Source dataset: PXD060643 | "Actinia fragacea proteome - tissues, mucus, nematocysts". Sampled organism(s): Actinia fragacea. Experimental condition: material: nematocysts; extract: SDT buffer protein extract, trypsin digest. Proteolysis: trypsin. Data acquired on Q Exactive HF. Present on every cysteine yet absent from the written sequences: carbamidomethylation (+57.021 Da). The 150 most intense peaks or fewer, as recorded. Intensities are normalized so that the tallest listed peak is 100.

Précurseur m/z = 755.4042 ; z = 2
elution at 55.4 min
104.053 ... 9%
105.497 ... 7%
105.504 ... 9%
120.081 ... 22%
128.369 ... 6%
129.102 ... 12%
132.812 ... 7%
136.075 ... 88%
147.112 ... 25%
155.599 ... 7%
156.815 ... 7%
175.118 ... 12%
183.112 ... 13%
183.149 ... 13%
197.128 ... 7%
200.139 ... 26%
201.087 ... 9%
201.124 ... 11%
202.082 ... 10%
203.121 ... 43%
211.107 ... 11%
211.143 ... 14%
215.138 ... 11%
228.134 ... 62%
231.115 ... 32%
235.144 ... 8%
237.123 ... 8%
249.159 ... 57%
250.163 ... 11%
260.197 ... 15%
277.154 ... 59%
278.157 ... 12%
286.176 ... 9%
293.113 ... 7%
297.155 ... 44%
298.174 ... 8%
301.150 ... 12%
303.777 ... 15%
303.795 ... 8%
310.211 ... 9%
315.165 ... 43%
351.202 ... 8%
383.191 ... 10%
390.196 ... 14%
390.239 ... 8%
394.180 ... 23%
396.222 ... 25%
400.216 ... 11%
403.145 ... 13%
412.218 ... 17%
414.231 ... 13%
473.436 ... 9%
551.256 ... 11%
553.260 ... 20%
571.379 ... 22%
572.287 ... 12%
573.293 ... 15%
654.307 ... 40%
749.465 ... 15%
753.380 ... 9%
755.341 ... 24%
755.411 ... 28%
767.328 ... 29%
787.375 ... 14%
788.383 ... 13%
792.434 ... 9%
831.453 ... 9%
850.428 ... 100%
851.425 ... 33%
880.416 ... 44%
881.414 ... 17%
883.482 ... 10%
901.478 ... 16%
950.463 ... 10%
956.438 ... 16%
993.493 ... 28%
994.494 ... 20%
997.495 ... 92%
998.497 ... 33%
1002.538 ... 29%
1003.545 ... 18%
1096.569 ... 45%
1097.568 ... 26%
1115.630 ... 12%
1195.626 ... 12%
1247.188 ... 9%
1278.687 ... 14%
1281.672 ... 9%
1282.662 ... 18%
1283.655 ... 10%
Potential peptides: {"LNSVVFPVTYNEK": 0.99}
Modifications: none
Monoisotopic mass: 1508.7875 Da
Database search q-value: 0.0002
Protein match: N-terminal methionine N(alpha)-acetyltransferase NatE (LOC116291812, A0A6P8HGD2)
Location: 23-35
Precursor neutral mass: 1508.794 Da
Explained peaks: 147.112 = y(1) | 390.196 = y(3) | 553.260 = y(4) | 654.307 = y(5) | 753.380 = y(6) | 850.428 = y(7) | 997.495 = y(8) | 1096.569 = y(9) | 1195.626 = y(10) | 1282.662 = y(11) | 228.134 = b(2) | 315.165 = b(3) | 414.231 = b(4) | 129.102 = y(1)-H2O | 211.107 = b(2)-NH3 | 297.155 = b(3)-H2O | 396.222 = b(4)-H2O | 200.139 = a(2) | 183.112 = internal VT-H2O | 197.128 = internal PV | 201.124 = internal VT | 202.082 = internal NS | 286.176 = internal SVV | 298.174 = internal PVT | 301.150 = internal NSV | 400.216 = internal NSVV | 120.081 = immonium F | 136.075 = immonium Y | 851.425 = y(7) 13C | 998.497 = y(8) 13C | 1097.568 = y(9) 13C | 1283.655 = y(11) 13C
Further peaks fit a co-eluting peptide: MVYLTSNEPTIIK (2+, m/z 754.91): 231.115 = b(2) | 260.197 = y(2) | 394.180 = b(3) | 571.379 = y(5) | 1002.538 = y(9) | 1115.630 = y(10) | 1278.687 = y(11)